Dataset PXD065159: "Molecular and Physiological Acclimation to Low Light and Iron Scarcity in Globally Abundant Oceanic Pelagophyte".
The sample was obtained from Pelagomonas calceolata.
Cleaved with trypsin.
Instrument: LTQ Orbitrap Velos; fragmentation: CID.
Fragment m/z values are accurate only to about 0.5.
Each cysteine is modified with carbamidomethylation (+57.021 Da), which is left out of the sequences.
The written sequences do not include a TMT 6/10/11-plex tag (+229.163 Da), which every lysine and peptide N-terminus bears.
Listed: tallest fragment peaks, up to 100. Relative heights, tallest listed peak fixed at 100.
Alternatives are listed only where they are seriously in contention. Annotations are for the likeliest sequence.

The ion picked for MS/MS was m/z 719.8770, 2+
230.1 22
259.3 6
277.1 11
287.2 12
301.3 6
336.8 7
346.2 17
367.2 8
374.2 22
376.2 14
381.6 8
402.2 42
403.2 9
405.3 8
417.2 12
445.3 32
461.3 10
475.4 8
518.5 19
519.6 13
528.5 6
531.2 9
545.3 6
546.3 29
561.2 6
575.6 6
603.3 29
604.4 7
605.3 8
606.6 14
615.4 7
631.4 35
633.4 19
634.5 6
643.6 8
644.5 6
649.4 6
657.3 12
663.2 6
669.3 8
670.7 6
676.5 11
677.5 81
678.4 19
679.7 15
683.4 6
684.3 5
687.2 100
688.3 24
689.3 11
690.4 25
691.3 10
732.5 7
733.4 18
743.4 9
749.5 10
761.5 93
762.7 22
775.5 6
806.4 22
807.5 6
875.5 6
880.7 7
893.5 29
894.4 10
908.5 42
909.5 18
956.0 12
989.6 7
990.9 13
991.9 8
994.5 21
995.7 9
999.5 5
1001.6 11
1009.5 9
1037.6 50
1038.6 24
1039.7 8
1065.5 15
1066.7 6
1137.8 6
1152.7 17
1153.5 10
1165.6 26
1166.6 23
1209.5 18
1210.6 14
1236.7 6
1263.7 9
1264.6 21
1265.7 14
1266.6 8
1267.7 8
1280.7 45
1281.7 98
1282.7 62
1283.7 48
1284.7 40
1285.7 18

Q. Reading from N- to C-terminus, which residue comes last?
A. R = arginine.

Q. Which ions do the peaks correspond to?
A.
mz,ion
402.2,y3 +QVR
531.2,y4 +E
678.4,y5 +F
749.5,y6 +A
806.4,y7 +G
893.5,y8 +S
994.5,y9 +T
1065.5,y10 +A
1152.7,y11 +S
287.2,b1 +G
374.2,b2 +S
445.3,b3 +A
546.3,b4 +T
633.4,b5 +S
690.4,b6 +G
761.5,b7 +A
908.5,b8 +F
1037.6,b9 +E
1165.6,b10 +Q
1264.6,b11 +V
732.5,y6-17
875.5,y8-18
528.5,b4-18
615.4,b5-18
743.4,b7-18
259.3,a1
346.2,a2
605.3,a5
733.4,a7
1009.5,a9
1236.7,a11
403.2,y3 isotope
634.5,b5 isotope
691.3,b6 isotope
807.5,y7 isotope
894.4,y8 isotope
909.5,b8 isotope
995.7,y9 isotope
1038.6,b9 isotope
1066.7,y10 isotope
1153.5,y11 isotope
1166.6,b10 isotope
1265.7,b11 isotope

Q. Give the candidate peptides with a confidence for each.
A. GSATSGAFEQVR (confidence 0.99)

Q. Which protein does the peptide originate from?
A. Mitochondrial import inner membrane translocase subunit TIM17 (PECAL_4P14570, A0A8J2SJP6), residues 44 to 55.

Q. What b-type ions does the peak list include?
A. b1, b2, b3, b4, b5, b6, b7, b8, b9, b10 and b11.

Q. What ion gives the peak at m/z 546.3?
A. m/z 546.3, ion b4, the first 4 residues (GSAT), charge 1+.